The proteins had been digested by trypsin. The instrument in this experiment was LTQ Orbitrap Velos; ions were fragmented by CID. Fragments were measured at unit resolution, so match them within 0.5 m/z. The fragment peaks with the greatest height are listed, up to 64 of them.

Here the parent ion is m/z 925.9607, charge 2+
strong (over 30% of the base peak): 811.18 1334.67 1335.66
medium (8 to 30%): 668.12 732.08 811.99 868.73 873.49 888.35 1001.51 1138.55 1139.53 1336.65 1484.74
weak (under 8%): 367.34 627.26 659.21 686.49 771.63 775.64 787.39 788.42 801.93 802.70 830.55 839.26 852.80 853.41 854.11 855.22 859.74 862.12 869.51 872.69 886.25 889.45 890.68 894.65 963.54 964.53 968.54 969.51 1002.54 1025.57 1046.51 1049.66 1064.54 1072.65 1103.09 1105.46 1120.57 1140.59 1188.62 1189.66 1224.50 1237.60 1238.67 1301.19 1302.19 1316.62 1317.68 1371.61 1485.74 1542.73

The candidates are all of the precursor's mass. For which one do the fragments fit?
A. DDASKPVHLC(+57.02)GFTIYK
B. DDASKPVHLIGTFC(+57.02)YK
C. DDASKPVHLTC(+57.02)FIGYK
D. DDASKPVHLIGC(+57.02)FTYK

Option C, DDASKPVHLTC(+57.02)FIGYK. Totals of matched b and y ions: 13 for A, 13 for B, 21 for C and 13 for D.

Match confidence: confident, 99%
Interpreted peaks: 627.26 (y(5)+), 787.39 (y(6)+), 888.35 (y(7)+), 1001.51 (y(8)+), 1138.55 (y(9)+), 1237.60 (y(10)+), 1334.67 (y(11)+), 668.12 (y(11)++), 732.08 (y(12)++), 811.18 (y(14)++), 868.73 (y(15)++), 963.54 (b(9)+), 1064.54 (b(10)+), 1224.50 (b(11)+), 1371.61 (b(12)+), 1484.74 (b(13)+), 1120.57 (y(9)-H2O+), 1316.62 (y(11)-H2O+), 1046.51 (b(10)-H2O+), 788.42 (y(6)+ iso1), 889.45 (y(7)+ iso1), 964.53 (b(9)+ iso1), 1002.54 (y(8)+ iso1), 1139.53 (y(9)+ iso1), 1238.67 (y(10)+ iso1), 1335.66 (y(11)+ iso1), 1485.74 (b(13)+ iso1)